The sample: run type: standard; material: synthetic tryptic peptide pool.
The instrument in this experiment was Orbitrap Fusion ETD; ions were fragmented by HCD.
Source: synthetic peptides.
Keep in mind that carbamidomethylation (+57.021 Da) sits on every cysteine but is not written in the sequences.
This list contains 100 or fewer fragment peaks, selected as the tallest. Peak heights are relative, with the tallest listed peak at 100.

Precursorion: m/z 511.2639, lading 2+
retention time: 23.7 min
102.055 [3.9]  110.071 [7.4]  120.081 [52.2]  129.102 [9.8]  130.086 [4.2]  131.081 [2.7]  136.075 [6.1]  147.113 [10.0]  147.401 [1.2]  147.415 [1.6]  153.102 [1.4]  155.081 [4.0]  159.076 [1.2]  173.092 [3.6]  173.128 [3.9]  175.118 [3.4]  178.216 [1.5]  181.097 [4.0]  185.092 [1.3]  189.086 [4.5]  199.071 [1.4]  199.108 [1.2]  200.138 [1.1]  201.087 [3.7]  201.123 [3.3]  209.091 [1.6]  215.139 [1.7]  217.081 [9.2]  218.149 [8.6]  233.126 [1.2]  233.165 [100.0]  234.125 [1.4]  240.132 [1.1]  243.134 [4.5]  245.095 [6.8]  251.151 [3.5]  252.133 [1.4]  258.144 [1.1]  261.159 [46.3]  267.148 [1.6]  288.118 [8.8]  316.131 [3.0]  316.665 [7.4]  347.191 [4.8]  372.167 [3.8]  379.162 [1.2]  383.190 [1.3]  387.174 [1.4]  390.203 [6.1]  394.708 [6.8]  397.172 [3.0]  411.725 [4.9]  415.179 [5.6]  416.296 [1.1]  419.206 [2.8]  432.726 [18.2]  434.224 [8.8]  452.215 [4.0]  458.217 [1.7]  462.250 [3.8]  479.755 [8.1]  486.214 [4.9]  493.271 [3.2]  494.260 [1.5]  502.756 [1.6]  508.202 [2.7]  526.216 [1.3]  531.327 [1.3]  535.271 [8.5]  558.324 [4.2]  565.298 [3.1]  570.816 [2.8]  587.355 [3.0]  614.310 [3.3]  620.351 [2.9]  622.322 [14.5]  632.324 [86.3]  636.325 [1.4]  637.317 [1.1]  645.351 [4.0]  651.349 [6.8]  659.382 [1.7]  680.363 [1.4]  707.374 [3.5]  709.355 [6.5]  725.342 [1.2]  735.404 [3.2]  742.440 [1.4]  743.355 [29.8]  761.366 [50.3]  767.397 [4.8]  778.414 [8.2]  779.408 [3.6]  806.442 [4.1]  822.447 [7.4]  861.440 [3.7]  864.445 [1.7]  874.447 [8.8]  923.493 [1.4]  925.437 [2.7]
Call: FLEPTSEAK, probability 99%
Modified residues: none; Elemental formula: C46H72N10O16; Calculated monoisotopic mass: 1020.5128 Da; Error: +0.5 ppm; Backbone bonds with an ion: 8 of 8; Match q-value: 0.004; Order not fixed by the main ion series: none
Annotated peaks: y1 +K (147.113); y2 +A (218.149); y3 +E (347.191); y4 +S (434.224); y5 +T (535.271); y6 +P (632.324); y6^2 (316.665); y7 +E (761.366); y8 +L (874.447); b2 +FL (261.159); b3 +E (390.203); y1-18 (129.102); y1-17 (130.086); y2-18 (200.138); y2-17 (201.123); y6-18 (614.310); y7-18 (743.355); a2 (233.165); EA-28 internal (173.092); PT-18 internal (181.097); TS internal (189.086); SE-18 internal (199.071); PT internal (199.108); EA internal (201.087); LE-28 internal (215.139); SE internal (217.081); LE internal (243.134); SEA internal (288.118); EPTS internal (415.179); PTSEA internal (486.214); immonium E (102.055); immonium F (120.081)